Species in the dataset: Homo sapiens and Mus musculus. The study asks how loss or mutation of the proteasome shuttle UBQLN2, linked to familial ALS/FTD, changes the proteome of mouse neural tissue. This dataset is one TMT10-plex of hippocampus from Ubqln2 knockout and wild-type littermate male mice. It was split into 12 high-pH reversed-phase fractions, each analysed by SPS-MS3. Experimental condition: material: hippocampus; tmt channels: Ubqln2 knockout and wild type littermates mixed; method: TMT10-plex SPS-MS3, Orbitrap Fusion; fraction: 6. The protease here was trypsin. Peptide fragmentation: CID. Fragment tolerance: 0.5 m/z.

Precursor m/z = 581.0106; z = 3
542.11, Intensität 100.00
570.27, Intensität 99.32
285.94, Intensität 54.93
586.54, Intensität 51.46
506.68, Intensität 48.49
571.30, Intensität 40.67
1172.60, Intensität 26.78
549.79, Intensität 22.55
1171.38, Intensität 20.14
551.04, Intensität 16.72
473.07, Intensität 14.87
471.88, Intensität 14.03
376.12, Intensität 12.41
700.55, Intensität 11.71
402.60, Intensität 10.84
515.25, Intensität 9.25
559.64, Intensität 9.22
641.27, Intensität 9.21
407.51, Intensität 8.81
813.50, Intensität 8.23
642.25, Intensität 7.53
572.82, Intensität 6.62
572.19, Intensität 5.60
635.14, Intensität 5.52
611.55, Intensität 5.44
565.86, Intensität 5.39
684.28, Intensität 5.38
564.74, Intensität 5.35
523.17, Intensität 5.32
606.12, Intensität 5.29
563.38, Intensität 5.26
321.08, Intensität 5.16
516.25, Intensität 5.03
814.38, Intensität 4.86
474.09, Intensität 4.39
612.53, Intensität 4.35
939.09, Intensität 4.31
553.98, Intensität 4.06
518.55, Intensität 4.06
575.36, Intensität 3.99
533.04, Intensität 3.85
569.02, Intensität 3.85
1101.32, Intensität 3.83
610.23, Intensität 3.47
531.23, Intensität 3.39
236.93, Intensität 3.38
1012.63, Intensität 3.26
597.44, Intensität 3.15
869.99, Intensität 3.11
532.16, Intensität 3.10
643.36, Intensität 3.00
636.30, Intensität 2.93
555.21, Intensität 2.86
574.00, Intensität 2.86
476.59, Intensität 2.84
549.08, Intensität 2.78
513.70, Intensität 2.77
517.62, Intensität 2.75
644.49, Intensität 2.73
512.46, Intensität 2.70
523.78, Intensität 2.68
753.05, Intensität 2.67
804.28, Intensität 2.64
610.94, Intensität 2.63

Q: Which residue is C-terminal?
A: That is lysine (K).

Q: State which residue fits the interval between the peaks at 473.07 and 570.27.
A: That is a gap of 97.20, so it matches proline (P) (residue mass 97.05).

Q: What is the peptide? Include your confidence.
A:
1. [TMT6plex]-VEELIESAAPPK[TMT6plex] (prob. 0.99)

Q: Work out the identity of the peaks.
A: 285.94 y3^2, 376.12 y1, 471.88 b6^2, 473.07 y2, 474.09 y2 isotope, 515.25 b7^2, 542.11 b8-18^2, 551.04 b8^2, 570.27 y3, 571.30 y3 isotope, 586.54 b9^2, 641.27 y4, 813.50 b5, 814.38 b5 isotope, 1171.38 b9

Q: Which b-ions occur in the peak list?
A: b5, b6, b7, b8 and b9.

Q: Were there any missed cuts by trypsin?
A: None were missed.

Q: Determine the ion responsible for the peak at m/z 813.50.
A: m/z 813.50, ion b5, the first 5 residues (VEELI), charge 1+.